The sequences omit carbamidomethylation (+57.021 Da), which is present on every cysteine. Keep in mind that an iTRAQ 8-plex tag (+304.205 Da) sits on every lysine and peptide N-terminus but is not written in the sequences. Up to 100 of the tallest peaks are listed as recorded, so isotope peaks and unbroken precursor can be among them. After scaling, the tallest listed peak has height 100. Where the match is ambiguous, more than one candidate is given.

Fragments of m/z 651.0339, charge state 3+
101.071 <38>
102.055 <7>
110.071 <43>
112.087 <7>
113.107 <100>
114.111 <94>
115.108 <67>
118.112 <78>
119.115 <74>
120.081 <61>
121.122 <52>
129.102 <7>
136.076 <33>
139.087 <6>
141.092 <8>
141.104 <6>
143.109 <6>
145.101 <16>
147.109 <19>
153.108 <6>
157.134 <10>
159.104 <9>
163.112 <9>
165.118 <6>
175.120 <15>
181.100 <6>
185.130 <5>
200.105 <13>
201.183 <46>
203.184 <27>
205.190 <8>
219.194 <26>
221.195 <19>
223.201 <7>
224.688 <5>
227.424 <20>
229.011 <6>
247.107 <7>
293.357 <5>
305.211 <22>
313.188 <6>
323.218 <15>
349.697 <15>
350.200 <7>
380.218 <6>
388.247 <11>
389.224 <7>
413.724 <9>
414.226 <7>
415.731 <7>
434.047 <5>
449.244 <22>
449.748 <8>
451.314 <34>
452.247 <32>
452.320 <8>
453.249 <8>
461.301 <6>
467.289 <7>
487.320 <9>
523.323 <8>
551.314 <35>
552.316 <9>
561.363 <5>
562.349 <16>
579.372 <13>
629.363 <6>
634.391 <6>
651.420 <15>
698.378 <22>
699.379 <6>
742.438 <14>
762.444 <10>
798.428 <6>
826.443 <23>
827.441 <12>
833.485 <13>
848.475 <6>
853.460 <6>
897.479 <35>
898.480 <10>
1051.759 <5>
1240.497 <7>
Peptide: M[+15.9949]VFQALAQYQK, probability 99%
Modified residues: oxidation on M1; Molecular formula: C75[13C]14H143N21[15N]2O23S; Mass error: -3.1 ppm; Explained intensity: 58%; Backbone bonds with an ion: 8 of 10; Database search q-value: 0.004; Residues whose order the peaks leave open: L6-Q8
Ions assigned: 101.07 Imm-Q | 113.11 tag reporter | 114.11 tag reporter | 115.11 tag reporter | 118.11 tag reporter | 119.12 tag reporter | 121.12 tag reporter | 136.08 Imm-Y | 305.21 whole tag | 313.19 int QAL | 451.31 y1 | 452.25 b1 | 452.32 y1+i | 453.25 b1+i | 487.32 b2-CH4SO | 523.32 a2 | 551.31 b2 | 552.32 b2+i | 561.36 y2-H2O | 562.35 y2-NH3 | 579.37 y2 | 698.38 b3 | 699.38 b3+i | 742.44 y3 | 762.44 b4-CH4SO | 826.44 b4 | 827.44 b4+i | 853.46 y4-NH3 | 897.48 b5 | 898.48 b5+i

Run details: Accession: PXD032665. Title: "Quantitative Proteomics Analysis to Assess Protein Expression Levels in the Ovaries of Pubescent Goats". Derived from Capra hircus. Sample conditions: strain: Anhui white goat; material: ovary; itraq mix: prepubertal and pubertal ovaries. Protease used: trypsin. Mass spectrometer used: Q Exactive HF.